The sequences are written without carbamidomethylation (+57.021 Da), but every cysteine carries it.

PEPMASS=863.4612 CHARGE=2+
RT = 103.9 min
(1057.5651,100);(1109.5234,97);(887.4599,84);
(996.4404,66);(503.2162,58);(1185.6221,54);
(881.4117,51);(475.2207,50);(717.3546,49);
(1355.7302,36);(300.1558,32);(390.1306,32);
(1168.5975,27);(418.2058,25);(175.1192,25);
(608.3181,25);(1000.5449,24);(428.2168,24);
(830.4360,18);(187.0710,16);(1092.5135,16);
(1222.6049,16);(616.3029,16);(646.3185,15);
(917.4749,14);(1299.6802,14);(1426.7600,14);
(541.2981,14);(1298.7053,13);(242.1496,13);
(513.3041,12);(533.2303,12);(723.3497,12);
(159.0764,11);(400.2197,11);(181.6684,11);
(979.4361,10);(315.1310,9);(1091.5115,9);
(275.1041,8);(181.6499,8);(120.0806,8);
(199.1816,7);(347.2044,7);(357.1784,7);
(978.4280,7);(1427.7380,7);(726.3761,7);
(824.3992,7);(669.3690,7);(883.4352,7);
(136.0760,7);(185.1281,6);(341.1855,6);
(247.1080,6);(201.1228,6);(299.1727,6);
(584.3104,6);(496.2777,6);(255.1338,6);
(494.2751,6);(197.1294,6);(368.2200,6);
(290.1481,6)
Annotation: a2 (159.0764), y1 (175.1192), internal AL (185.1281), b2 (187.0710), internal LQ (242.1496), y2 (290.1481), internal GLQ (299.1727), b3 (300.1558), internal LDQ (357.1784), a5 (400.2197), y3 (418.2058), b5 (428.2168), a6 (513.3041), y4 (533.2303), b6 (541.2981), y11-H2O++ (584.3104), y5 (646.3185), y6 (717.3546), b8 (726.3761), y7 (830.4360), y8 (887.4599), y9 (1000.5449), y10 (1057.5651), y11-NH3 (1168.5975), y11 (1185.6221), y12 (1298.7053), y13 (1355.7302), y14 (1426.7600)
Proposed peptide: DALAGLQGLGIALDQDR
P(correct): 0.99
Modifications: none | Error: +1.2 ppm | Explained intensity: 51% | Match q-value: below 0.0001 | Source protein: Acetate kinase (ackA, P9WQH1) | Residues: 325-341 | Protein's organism: Mycobacterium tuberculosis | Precursor neutral mass: 1724.908 Da | Order not fixed by the main ion series: D1-A2

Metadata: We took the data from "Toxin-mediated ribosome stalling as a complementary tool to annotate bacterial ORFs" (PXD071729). Source species: Mycobacterium tuberculosis H37Rv. The peptides result from digestion with trypsin. Mass spectrometer used: Orbitrap Eclipse.